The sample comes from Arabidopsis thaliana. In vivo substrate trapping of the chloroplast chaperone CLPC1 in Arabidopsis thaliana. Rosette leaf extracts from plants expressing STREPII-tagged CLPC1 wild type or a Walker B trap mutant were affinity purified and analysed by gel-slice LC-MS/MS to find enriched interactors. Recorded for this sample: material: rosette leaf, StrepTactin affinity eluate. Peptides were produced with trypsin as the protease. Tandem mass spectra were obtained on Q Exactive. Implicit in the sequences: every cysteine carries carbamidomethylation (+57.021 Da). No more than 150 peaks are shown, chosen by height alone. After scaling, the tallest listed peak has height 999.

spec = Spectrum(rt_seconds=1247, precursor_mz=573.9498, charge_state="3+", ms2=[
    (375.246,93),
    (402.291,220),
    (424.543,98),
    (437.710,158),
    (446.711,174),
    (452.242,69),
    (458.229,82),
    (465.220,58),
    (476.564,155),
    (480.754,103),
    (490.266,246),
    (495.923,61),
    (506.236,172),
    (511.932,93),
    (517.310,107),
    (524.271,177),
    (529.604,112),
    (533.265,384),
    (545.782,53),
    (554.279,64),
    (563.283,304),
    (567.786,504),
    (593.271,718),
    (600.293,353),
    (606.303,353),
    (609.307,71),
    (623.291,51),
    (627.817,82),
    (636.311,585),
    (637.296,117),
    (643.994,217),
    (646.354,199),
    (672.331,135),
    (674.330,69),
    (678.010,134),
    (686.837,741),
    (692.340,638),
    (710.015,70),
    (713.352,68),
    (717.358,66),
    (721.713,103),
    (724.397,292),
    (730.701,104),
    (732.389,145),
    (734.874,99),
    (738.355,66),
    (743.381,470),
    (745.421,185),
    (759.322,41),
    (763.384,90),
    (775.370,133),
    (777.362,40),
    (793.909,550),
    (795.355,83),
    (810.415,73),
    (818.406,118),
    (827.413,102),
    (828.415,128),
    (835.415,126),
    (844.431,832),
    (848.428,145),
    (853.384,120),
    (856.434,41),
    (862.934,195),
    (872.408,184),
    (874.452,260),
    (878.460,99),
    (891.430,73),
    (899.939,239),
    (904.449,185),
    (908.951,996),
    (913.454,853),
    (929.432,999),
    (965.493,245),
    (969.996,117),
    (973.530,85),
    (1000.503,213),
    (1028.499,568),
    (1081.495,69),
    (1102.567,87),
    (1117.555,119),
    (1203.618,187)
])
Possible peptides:
- AVTREDAEGVVSAEMR, secure
Modified residues: none | Molecular formula: C69H118N22O27S | Share of listed intensity explained: 22% | Bonds covered: 7 of 15 | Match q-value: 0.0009 | Precursor neutral mass: 1718.828 Da
Assigned peaks: b9^2+ 465.220 | y4 506.236 | y5 593.271 | b6 672.331 | y6-H2O 674.330 | y6 692.340 | y14^2+ 775.370 | y8 848.428 | b8 872.408 | b9 929.432 | a10 1000.503 | b10 1028.499
Apparently also in the isolation window: IQLITAQGHQTEVEVEDVRK/4 at m/z 574.06, with y4 517.310 | y5 646.354 | y6 745.421 | y8 973.530 | y9 1102.567 | y10 1203.618